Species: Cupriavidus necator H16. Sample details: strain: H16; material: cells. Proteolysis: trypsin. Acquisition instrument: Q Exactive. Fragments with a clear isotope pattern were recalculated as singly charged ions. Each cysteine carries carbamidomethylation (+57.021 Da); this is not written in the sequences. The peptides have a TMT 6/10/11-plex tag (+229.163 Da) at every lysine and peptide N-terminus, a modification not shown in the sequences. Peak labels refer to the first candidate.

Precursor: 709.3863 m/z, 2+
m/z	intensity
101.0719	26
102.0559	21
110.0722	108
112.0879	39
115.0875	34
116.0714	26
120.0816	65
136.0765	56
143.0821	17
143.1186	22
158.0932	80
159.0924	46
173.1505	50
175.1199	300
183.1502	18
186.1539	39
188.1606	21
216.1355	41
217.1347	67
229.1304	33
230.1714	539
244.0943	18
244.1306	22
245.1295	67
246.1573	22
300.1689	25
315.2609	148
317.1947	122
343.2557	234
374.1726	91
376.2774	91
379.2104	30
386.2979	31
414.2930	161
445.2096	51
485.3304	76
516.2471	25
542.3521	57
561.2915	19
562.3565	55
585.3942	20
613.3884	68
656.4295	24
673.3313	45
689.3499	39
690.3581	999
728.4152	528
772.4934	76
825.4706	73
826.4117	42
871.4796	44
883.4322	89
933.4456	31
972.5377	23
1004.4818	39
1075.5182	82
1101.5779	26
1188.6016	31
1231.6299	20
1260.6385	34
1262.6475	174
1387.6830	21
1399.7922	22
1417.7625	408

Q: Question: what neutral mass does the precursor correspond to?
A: 1416.758 Da, i.e. (m/z − 1.00728) × 2.

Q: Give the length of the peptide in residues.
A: Residues: 12.

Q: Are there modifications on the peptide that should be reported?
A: None.

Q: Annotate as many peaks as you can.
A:
- 175.1199: y1 +R
- 246.1573: y2 +A
- 317.1947: y3 +A
- 690.3581: y6 +PFE
- 933.4456: y9 +GAD
- 1004.4818: y10 +A
- 1075.5182: y11 +A
- 343.2557: b1 +L
- 414.2930: b2 +A
- 485.3304: b3 +A
- 542.3521: b4 +G
- 613.3884: b5 +A
- 728.4152: b6 +D
- 825.4706: b7 +P
- 972.5377: b8 +F
- 1101.5779: b9 +E
- 158.0932: y1-NH3
- 229.1304: y2-NH3
- 300.1689: y3-NH3
- 673.3313: y6-NH3
- 315.2609: a1
- 386.2979: a2
- 585.3942: a5
- 1417.7625: prec
- 115.0875: int AA-CO
- 143.0821: int AA
- 217.1347: int PF-CO
- 244.0943: int GAD
- 245.1295: int PF
- 374.1726: int PFE
- 445.2096: int PFEA
- 516.2471: int PFEAA
- 102.0559: imm. E
- 112.0879: imm. R-NH3
- 120.0816: imm. F
- 230.1714: cleaved tag

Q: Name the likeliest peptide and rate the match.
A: LAAGADPFEAAR
Assignment confidence: 0.99

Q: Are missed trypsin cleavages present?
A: No missed sites.

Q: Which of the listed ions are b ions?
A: b1, b2, b3, b4, b5, b6, b7, b8 and b9.